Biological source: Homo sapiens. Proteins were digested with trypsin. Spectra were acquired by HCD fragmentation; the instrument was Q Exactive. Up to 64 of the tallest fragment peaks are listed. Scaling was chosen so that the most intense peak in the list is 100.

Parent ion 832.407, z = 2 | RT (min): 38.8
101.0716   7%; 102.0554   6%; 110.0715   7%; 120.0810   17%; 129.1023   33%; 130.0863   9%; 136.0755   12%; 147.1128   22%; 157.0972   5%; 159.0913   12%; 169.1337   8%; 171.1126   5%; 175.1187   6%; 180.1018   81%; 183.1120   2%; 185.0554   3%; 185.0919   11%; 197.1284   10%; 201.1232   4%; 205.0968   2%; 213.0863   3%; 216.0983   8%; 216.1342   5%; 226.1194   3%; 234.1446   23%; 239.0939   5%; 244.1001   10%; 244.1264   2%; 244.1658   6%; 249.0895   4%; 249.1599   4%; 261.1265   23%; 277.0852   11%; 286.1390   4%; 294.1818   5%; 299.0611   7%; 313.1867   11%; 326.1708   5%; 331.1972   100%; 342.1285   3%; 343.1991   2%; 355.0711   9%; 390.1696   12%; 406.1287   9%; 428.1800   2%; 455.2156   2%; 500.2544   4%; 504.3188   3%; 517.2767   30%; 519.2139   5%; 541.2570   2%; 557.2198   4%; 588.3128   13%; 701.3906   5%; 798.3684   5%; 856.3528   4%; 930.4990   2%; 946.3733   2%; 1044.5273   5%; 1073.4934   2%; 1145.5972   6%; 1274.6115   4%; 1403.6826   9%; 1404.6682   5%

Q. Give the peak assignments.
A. y1 147.1128; y2 234.1446; y3 331.1972; y4 517.2767; y5 588.3128; y6 701.3906; y8 930.4990; y10 1145.5972; y12 1403.6826; b2 261.1265; b3 390.1696; b4 519.2139; y1-H2O 129.1023; y1-NH3 130.0863; y2-H2O 216.1342; y3-H2O 313.1867; y4-NH3 500.2544; b2-CH4SO 197.1284; b3-CH4SO 326.1708; b4-CH4SO 455.2156; b8-NH3 946.3733; internal PS-CO 157.0972; internal PS 185.0919; internal TN 216.0983; internal M[Oxidation]E-CO 249.0895; internal M[Oxidation]E 277.0852; internal TQI 343.1991; internal M[Oxidation]EE 406.1287; imm(Q) 101.0716; imm(E) 102.0554; imm(W) 159.0913

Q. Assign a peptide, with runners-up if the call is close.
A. IM[Oxidation]EETNTQIAWPSK
ID confidence: 99%

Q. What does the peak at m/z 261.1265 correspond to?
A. m/z 261.1265 is labelled b2, which refers to the first 2 residues (IM), charge 1+.